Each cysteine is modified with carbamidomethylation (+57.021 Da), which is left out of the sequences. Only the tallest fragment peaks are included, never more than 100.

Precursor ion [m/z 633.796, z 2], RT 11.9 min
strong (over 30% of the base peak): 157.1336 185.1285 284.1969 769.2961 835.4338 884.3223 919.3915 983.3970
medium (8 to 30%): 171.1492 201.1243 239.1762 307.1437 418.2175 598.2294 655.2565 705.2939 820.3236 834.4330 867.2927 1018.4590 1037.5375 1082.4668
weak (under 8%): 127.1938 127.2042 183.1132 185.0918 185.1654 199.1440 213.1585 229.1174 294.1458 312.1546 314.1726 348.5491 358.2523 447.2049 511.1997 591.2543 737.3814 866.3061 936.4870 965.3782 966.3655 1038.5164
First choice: ALVVDNGSGM(ox)CK
ID confidence: 0.70
Not ruled out: AIVVDNGSGM(ox)CK, 0.30
The sequence fits with Ile and with Leu.
Ions assigned, taking the likeliest candidate: y2 307.1437, y4 511.1997, y5 598.2294, y6 655.2565, y7 769.2961, y8 884.3223, y9 983.3970, y10 1082.4668, b2 185.1285, b3 284.1969, y4-CH4SO 447.2049, y6-CH4SO 591.2543, y7-CH4SO 705.2939, y8-CH4SO 820.3236, y8-H2O 866.3061, y8-NH3 867.2927, y9-CH4SO 919.3915, y9-H2O 965.3782, y9-NH3 966.3655, y10-CH4SO 1018.4590, a2 157.1336, internal-VV-CO 171.1492, internal-LV-CO 185.1654, internal-VV 199.1440, internal-LV 213.1585, internal-VVD 314.1726

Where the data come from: Protein cleavage by trypsin. The fragmentation method was HCD.